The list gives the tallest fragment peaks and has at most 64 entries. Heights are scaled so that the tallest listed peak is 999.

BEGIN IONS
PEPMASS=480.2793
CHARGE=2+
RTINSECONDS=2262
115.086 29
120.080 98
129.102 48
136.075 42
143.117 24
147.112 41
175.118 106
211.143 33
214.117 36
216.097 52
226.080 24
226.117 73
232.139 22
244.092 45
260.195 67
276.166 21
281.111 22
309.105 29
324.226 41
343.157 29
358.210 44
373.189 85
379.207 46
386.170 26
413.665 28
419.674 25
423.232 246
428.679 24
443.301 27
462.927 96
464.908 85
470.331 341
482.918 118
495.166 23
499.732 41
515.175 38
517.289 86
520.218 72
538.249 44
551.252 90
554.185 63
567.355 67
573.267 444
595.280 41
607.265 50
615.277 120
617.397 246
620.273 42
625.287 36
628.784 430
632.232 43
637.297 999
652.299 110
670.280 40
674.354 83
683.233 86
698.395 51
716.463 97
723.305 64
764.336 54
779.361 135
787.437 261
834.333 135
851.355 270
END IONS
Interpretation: NEVFPLLK
Probability: 98%
Alternatives: none close
Modifications: none; Theoretical neutral mass: 958.5488 Da; Precursor mass error: -4.9 ppm; Source protein: MI domain-containing protein (PPAR00522_LOCUS18291, A0A7S0VHJ9); Protein positions: 364-371
Fragment annotation: 147.11 y1+ +K, 260.20 y2+ +L, 470.33 y4+ +PL, 617.40 y5+ +F, 716.46 y6+ +V, 244.09 b2+ +NE, 343.16 b3+ +V, 129.10 y1-H2O+, 226.08 b2-H2O+, 216.10 a2+, 120.08 immonium F

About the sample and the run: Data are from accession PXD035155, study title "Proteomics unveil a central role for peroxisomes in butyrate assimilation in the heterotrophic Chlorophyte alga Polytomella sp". Sample species: Polytomella sp. SAG 198.80. Recorded for this sample: strain: SAG 198.80; material: cells; medium: HAP medium with acetate (1 gC/L); time: exponential growth phase. Enzyme used for proteolysis: trypsin. Note that the instrument was Q Exactive HF.